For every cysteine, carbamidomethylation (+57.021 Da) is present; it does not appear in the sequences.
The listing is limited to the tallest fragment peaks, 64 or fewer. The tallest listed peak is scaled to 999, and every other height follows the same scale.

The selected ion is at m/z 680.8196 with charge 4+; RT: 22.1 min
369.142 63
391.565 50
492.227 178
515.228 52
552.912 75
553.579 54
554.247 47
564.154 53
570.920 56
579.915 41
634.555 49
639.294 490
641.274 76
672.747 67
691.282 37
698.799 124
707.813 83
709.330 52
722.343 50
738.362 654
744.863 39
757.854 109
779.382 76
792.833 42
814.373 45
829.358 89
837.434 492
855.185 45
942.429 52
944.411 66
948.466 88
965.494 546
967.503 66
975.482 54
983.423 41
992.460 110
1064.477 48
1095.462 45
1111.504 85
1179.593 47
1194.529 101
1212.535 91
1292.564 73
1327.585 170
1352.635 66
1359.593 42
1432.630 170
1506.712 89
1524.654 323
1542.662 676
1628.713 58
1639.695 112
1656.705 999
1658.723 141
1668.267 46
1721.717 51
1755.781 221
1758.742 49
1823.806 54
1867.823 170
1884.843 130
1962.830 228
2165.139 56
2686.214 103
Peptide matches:
  EIYHHVTCATDSQNVQVVFNACK (prob. 99%)
Modifications: only the fixed ones
Elemental formula: C116H178N34O38S2
Precursor mass error: +0.4 ppm
Intensity explained: 66%
Explained peaks: y4 492.227, b14+++ 552.912, y5 639.294, b12-H2O++ 698.799, b12++ 707.813, y6 738.362, b6 779.382, y7 837.434, b16++ 942.429, y8-NH3 948.466, y8 965.494, b17-NH3++ 983.423, b9 1111.504, b10-H2O 1194.529, b10 1212.535, b11 1327.585, b13-H2O 1524.654, b13 1542.662, a14 1628.713, b14-NH3 1639.695, b14 1656.705, b15 1755.781, y16-NH3 1823.806

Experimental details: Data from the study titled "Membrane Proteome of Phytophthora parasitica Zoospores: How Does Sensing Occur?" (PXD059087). The sample originates from Phytophthora nicotianae. Recorded for this sample: material: zoospore flagella membrane fraction; time: zoospore stage; medium: V8 liquid medium, then 2% water agar for 7 days, zoospores released in water; extract: membrane-enriched (Mem-PER), SDS-PAGE gel band in-gel tryptic digest. Peptides were produced with trypsin as the protease. The experiment used timsTOF Pro as its mass spectrometer.